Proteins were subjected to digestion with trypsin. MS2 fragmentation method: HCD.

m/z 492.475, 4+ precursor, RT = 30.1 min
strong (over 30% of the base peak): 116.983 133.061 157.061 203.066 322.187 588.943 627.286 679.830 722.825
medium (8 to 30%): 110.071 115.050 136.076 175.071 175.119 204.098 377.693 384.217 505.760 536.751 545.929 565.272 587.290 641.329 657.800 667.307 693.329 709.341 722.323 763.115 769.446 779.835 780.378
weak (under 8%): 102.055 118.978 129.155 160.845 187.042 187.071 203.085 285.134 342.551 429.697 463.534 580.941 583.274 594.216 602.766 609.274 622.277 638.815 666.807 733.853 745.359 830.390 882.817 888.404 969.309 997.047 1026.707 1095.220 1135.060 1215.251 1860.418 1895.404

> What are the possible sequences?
{"SDEFRPQNYHQQDFR": 0.99}

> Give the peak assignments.
322.187 y2; 588.943 y13 3+; 627.286 y14 3+; 203.066 b2; 175.071 a2; 565.272 y4; 110.071 imm H; 136.076 imm Y; 545.929 y12 3+; 693.329 y5; 657.800 y10-H2O 2+; 175.119 y1; 667.307 y10 2+ isotope; 830.390 y6; 666.807 y10 2+; 102.055 imm E; 609.274 y9-H2O 2+